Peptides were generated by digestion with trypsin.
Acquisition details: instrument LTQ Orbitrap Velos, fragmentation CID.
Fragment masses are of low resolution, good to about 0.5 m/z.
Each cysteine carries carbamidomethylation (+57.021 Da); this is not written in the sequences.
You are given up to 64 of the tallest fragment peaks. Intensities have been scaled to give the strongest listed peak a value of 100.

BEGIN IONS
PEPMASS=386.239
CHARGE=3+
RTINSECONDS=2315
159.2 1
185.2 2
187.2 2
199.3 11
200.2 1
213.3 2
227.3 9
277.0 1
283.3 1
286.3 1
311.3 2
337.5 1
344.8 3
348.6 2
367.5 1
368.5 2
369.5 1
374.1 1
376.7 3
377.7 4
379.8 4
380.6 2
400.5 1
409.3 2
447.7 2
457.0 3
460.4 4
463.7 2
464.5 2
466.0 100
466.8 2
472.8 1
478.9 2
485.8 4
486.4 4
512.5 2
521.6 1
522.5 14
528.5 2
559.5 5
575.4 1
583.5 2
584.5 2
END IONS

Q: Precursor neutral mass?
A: 1155.695 Da. Working: subtract the proton mass 1.00728 from the m/z, then multiply by 3.

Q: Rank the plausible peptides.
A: LLLETHLPSK(+6.02) (strong, 95%)

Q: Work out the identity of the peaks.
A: 199.3 (a_2) | 227.3 (b_2) | 344.8 (y_6²⁺) | 409.3 (y_7²⁺) | 466.0 (y_8²⁺) | 522.5 (y_9²⁺)

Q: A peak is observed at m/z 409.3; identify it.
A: mz=409.3; ion=y_7²⁺; description=the last 7 residues (ETHLPSK), charge 2+

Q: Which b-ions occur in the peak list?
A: b2.